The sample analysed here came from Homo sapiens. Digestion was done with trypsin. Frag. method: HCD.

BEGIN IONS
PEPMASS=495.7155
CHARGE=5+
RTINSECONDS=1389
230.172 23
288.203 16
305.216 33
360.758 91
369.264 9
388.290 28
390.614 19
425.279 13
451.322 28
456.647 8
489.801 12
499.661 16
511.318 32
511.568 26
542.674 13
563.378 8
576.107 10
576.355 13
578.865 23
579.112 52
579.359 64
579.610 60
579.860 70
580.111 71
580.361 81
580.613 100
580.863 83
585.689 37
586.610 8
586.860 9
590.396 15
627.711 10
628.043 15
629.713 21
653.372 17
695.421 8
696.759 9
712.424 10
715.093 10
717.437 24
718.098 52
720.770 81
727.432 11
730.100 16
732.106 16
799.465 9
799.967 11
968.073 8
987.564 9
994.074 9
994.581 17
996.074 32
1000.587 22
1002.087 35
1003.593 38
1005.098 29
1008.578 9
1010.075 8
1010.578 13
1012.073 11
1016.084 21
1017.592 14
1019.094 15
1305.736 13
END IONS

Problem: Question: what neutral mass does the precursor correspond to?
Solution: Multiplying (m/z − 1.00728) by 5 gives a neutral mass of 2473.541 Da.

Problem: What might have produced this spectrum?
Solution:
#1 (tmtpro)-K(tmtpro)K(tmtpro)PTEEEIRK(tmtpro) | 99%

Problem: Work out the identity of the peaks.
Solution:
| m/z | ion |
|---|---|
| 305.216 | tag ion |
| 360.758 | y3(2+) |
| 369.264 | b1(2+) |
| 390.614 | b2(3+) |
| 425.279 | y4(2+) |
| 451.322 | y1 |
| 456.647 | b4(3+) |
| 489.801 | y5(2+) |
| 499.661 | b5(3+) |
| 542.674 | b6(3+) |
| 585.689 | b7(3+) |
| 590.396 | y2-17 |
| 653.372 | y8(2+) |
| 1305.736 | y8 |